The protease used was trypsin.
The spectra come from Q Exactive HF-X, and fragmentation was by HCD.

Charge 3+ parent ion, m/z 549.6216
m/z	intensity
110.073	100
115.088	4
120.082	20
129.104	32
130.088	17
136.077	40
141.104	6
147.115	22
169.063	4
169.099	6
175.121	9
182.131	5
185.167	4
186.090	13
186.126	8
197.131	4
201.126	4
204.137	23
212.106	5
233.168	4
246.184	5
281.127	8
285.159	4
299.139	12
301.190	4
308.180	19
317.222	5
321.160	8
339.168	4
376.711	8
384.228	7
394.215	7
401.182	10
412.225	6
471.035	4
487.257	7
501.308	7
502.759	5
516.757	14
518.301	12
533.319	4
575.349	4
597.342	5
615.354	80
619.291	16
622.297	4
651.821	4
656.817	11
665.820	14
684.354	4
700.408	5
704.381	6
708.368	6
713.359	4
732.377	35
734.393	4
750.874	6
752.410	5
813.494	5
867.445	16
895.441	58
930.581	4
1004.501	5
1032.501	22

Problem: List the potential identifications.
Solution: REDFALYHPGGSIGK
Est. probability: 99%
Next best: none in contention

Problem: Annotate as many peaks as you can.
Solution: 147.115 -> y1 +K; 204.137 -> y2 +G; 317.222 -> y3 +I; 518.301 -> y6 +GGS; 615.354 -> y7 +P; 308.180 -> y7++; 752.410 -> y8 +H; 376.711 -> y8++; 401.182 -> b3 +RED; 619.291 -> b5 +FA; 732.377 -> b6 +L; 895.441 -> b7 +Y; 1032.501 -> b8 +H; 516.757 -> b8++; 622.297 -> b11++ +PGG; 665.820 -> b12++ +S; 750.874 -> b14++ +IG; 129.104 -> y1-H2O; 130.088 -> y1-NH3; 186.126 -> y2-H2O; 597.342 -> y7-H2O; 656.817 -> b12-H2O++; 713.359 -> b13-H2O++; 704.381 -> a6; 867.445 -> a7; 1004.501 -> a8; 201.126 -> internal SI; 212.106 -> internal PGG; 299.139 -> internal PGGS; 412.225 -> internal PGGSI; 110.073 -> immonium H; 120.082 -> immonium F; 136.077 -> immonium Y

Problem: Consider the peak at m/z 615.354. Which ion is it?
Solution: That peak, m/z 615.354, is y7: the last 7 residues (PGGSIGK), charge 1+.

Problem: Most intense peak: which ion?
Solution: The signal at m/z 110.073 is annotated immonium H: the immonium ion of histidine.

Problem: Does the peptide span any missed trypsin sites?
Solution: 1, located after R1.

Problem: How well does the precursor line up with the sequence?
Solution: Theoretical m/z 549.6144; mass error +13.2 ppm.